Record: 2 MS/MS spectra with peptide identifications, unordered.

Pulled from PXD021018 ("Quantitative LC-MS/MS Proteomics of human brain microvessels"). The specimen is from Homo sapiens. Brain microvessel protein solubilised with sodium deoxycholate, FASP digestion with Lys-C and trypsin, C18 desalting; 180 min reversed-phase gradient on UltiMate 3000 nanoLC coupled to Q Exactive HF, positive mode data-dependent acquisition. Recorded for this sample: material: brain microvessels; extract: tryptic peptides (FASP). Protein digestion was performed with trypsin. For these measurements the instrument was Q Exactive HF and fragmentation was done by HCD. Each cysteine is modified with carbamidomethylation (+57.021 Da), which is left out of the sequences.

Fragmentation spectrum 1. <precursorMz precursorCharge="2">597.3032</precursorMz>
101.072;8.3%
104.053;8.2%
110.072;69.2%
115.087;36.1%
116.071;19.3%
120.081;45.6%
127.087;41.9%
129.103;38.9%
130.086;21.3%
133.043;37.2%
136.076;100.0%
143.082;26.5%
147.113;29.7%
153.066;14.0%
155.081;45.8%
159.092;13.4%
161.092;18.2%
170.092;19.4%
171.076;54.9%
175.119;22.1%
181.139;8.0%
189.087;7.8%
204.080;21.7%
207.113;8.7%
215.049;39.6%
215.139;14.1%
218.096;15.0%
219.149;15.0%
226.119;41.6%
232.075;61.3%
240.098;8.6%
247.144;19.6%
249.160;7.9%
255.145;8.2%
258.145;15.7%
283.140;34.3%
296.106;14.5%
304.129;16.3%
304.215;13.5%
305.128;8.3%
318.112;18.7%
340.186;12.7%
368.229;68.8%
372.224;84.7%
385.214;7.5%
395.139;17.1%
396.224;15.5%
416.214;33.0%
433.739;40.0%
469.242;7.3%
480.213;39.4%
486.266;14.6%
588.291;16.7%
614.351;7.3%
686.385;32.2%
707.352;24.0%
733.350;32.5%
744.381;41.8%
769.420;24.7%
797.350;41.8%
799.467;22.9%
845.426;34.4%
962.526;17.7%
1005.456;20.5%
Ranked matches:
#1 ACYLSINPQK - 99%
Elemental formula: C52H84N14O16S | Monoisotopic mass: 1192.5910 Da | Error: +0.7 ppm
Fragment ions: 136.08 immonium Y, 372.22 y3, 232.08 b2, 129.10 y1-18, 133.04 immonium C(cam), 686.39 y6, 147.11 y1, 799.47 y7, 204.08 a2, 130.09 y1-17, 962.53 y8, 395.14 b3, 258.15 y2-17, 486.27 y4, 101.07 immonium Q, 469.24 y4-17

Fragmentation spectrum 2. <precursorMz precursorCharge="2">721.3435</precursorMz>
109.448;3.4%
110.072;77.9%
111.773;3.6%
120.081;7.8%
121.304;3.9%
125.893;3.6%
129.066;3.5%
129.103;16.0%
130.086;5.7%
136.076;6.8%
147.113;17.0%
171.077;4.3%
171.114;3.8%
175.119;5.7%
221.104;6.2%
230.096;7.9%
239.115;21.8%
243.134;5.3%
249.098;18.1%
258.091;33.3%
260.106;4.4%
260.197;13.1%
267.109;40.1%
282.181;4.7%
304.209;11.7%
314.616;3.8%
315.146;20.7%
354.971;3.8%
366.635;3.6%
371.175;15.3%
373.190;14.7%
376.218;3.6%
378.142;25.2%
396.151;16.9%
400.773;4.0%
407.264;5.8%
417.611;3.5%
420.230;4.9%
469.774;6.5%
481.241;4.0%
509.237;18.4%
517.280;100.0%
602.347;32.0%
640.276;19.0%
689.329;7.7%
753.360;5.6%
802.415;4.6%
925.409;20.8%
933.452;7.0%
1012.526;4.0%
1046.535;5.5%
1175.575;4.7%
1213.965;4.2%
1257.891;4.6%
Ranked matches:
#1 HEELMLGDPCLK - 99%
Elemental formula: C61H100N16O20S2 | Monoisotopic mass: 1440.6741 Da | Error: -1.2 ppm
Fragment ions: 517.28 y4, 110.07 immonium H, 267.11 b2, 258.09 int PC, 378.14 b3-18, 239.12 a2, 925.41 b8, 640.28 b5, 509.24 b4, 249.10 b2-18, 147.11 y1, 396.15 b3, 129.10 y1-18, 371.18 int PCL, 260.20 y2, 230.10 int PC-28, 689.33 y6, 933.45 y8, 130.09 y1-17, 753.36 b6, 1046.54 y9, 243.13 int EL, 420.23 y3, 1175.58 y10, 802.42 y7, 481.24 a4, 171.11 int LG